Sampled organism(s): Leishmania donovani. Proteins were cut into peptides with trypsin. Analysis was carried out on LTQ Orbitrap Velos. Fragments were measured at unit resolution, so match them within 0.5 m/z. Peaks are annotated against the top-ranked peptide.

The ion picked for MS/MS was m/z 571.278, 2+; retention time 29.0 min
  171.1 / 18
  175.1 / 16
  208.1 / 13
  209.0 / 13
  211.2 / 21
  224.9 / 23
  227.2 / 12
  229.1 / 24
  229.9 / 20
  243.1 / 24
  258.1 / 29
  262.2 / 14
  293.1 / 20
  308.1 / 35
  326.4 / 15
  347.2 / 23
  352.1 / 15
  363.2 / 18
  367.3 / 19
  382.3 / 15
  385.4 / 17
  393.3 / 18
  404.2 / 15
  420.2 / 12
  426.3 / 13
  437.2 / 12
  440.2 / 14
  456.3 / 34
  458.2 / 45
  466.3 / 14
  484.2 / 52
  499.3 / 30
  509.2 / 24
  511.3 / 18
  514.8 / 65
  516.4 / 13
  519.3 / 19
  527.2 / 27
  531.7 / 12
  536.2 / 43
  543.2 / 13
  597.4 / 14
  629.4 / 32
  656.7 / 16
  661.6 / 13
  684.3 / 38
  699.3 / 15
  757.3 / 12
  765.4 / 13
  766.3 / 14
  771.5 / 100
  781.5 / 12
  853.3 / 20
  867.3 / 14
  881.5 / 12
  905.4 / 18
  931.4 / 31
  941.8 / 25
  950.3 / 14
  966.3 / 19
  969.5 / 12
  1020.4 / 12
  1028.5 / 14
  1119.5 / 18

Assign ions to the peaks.
175.1 is y1 | 211.2 is b2 | 347.2 is y3 | 440.2 is b4-H2O | 458.2 is b4 | 484.2 is y4 | 514.8 is y9^2 | 527.2 is b5-H2O | 597.4 is y5 | 684.3 is y6 | 771.5 is y7 | 931.4 is y8 | 1028.5 is y9

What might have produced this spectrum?
IPC(+57.02)SSIHGDR (99%)

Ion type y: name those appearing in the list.
y1, y3, y4, y5, y6, y7, y8 and y9.

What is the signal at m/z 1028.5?
The peak at m/z 1028.5 is assigned to y9, which represents the last 9 residues (PCSSIHGDR), charge 1+.

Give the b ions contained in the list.
b2 and b4.